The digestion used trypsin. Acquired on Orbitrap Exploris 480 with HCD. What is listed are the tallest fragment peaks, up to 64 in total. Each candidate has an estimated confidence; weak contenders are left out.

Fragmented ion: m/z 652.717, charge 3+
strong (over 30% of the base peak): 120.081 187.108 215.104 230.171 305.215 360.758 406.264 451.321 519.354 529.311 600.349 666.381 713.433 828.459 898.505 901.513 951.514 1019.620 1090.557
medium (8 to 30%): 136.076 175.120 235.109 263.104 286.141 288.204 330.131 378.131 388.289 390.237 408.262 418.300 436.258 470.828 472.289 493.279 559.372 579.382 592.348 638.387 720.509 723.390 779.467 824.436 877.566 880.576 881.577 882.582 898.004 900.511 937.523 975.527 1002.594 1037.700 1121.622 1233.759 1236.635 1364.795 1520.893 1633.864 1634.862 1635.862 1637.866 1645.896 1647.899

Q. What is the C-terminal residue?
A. Lysine, K.

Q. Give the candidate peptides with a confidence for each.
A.
1. [+304.2071]-MGVMTLPSDLRK[+304.2071] | near certain, 99%

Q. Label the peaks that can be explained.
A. 305.215 = whole tag, 360.758 = y3^2, 408.262 = a1, 436.258 = b1, 451.321 = y1, 493.279 = b2, 592.348 = b3, 720.509 = y3, 723.390 = b4, 824.436 = b5, 937.523 = b6, 1002.594 = y6-NH3, 1019.620 = y6, 1233.759 = y8, 1236.635 = b9, 1364.795 = y9, 1520.893 = y11